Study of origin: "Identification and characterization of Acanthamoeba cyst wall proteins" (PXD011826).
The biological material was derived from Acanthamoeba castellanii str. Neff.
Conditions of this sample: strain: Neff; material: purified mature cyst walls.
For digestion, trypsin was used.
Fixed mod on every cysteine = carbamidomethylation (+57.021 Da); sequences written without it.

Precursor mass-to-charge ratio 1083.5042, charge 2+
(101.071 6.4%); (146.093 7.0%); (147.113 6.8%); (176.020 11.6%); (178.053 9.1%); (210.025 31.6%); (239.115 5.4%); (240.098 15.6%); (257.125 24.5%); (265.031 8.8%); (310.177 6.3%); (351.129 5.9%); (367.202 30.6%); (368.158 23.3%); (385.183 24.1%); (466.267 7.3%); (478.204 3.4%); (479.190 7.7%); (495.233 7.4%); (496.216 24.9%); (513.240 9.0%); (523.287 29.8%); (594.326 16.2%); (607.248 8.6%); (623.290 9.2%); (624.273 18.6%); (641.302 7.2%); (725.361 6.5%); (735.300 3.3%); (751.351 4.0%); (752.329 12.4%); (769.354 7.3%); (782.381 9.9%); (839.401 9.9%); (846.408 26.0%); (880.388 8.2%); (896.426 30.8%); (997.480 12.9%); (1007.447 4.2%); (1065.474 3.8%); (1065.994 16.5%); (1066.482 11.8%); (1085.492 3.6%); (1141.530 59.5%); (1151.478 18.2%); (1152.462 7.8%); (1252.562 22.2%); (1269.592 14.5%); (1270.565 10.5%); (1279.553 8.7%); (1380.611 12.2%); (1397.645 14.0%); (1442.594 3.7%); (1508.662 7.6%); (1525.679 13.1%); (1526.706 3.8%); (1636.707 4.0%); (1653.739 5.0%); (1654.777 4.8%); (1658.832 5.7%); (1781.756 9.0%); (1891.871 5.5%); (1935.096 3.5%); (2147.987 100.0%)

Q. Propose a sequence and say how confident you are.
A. QQQQQQQQGSTGGGMVGAGYK (99%)

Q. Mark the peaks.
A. 147.113 = y1 +K, 310.177 = y2 +Y, 367.202 = y3 +G, 594.326 = y6 +VGA, 725.361 = y7 +M, 782.381 = y8 +G, 839.401 = y9 +G, 896.426 = y10 +G, 997.480 = y11 +T, 1141.530 = y13 +GS, 1269.592 = y14 +Q, 1397.645 = y15 +Q, 1525.679 = y16 +Q, 1653.739 = y17 +Q, 257.125 = b2 +QQ, 385.183 = b3 +Q, 513.240 = b4 +Q, 641.302 = b5 +Q, 769.354 = b6 +Q, 1270.565 = b11, 1066.482 = y12-H2O, 1380.611 = y15-NH3, 1508.662 = y16-NH3, 1636.707 = y17-NH3, 1891.871 = y19-H2O, 239.115 = b2-H2O, 240.098 = b2-NH3, 368.158 = b3-NH3, 495.233 = b4-H2O, 496.216 = b4-NH3, 623.290 = b5-H2O, 624.273 = b5-NH3, 751.351 = b6-H2O, 752.329 = b6-NH3, 880.388 = b7-NH3, 1007.447 = b8-H2O, 1065.474 = b9-NH3, 1252.562 = b11-H2O, 101.071 = a1

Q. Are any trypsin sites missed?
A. None present.

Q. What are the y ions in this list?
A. y1, y2, y3, y6, y7, y8, y9, y10, y11, y13, y14, y15, y16 and y17.

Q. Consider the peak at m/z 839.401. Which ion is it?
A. m/z 839.401 is assigned as y9, that is, the last 9 residues (GGMVGAGYK), charge 1+.

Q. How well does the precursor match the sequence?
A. That is an error of +0.9 ppm, since the calculated m/z is 1083.5033.